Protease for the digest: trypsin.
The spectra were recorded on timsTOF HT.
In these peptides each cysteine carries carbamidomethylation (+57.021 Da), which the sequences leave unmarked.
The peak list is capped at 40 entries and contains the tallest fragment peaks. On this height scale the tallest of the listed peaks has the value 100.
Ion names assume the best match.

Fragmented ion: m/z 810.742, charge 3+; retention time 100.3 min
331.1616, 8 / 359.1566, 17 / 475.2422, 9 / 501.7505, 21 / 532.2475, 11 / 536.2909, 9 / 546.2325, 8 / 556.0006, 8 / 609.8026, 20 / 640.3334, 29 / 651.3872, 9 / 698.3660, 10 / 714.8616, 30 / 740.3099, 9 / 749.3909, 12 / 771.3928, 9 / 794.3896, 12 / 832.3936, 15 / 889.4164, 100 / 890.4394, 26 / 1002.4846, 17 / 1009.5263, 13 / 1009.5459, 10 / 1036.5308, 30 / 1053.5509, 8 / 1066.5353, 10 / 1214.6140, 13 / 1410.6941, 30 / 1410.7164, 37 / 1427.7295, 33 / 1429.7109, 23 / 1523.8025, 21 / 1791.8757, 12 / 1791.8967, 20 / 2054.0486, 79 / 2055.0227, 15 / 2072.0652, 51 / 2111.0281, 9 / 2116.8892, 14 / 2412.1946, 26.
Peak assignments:
475.2422 → y3+
832.3936 → y6+
889.4164 → y7+
1002.4846 → y8+
501.7505 → y8++
2072.0652 → y19+
1036.5308 → y19++
359.1566 → b4+
640.3334 → b7+
1009.5263 → b11+
1066.5353 → b12+
794.3896 → y14-H2O++
2054.0486 → y19-H2O+
2055.0227 → y19-NH3+
1410.6941 → b15-H2O+
1523.8025 → b16-H2O+
331.1616 → a4+
Plausible peptides:
#1 N[Deamidated]SGVPALGQALGFNTIGEDLNWR (confidence 85%)
#2 another sequence or form (confidence 15%)
Modifications: deamidation on N1; Molecular formula: C107H164N30O35; Calculated monoisotopic mass: 2429.1975 Da; Share of listed intensity explained: 57%; Bonds covered: 8 of 22